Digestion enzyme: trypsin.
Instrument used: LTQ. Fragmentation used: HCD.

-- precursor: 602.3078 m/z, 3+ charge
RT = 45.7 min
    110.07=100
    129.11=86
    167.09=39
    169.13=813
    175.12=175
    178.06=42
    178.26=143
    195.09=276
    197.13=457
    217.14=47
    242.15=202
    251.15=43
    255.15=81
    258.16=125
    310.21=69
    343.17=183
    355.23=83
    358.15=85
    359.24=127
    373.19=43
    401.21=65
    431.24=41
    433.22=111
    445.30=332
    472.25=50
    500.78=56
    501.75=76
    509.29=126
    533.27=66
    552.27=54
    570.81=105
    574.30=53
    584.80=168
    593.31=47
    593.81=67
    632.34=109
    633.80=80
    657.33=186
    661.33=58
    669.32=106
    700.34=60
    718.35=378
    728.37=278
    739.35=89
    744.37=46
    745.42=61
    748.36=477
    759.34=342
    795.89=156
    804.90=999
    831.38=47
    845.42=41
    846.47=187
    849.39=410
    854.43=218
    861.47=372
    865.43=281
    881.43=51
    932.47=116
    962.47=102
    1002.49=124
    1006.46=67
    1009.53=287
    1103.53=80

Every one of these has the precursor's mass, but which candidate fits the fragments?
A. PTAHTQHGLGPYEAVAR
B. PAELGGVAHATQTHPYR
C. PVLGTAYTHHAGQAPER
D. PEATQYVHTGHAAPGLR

Pick C, PVLGTAYTHHAGQAPER.

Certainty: confident
Peaks accounted for: 175.12 [y1+] | 401.21 [y3+] | 472.25 [y4+] | 657.33 [y6+] | 728.37 [y7+] | 865.43 [y8+] | 433.22 [y8++] | 1002.49 [y9+] | 501.75 [y9++] | 1103.53 [y10+] | 552.27 [y10++] | 633.80 [y11++] | 669.32 [y12++] | 748.36 [y14++] | 804.90 [y15++] | 854.43 [y16++] | 197.13 [b2+] | 310.21 [b3+] | 739.35 [y14-H2O++] | 795.89 [y15-H2O++] | 845.42 [y16-H2O++] | 169.13 [a2+] | 110.07 [imm. H]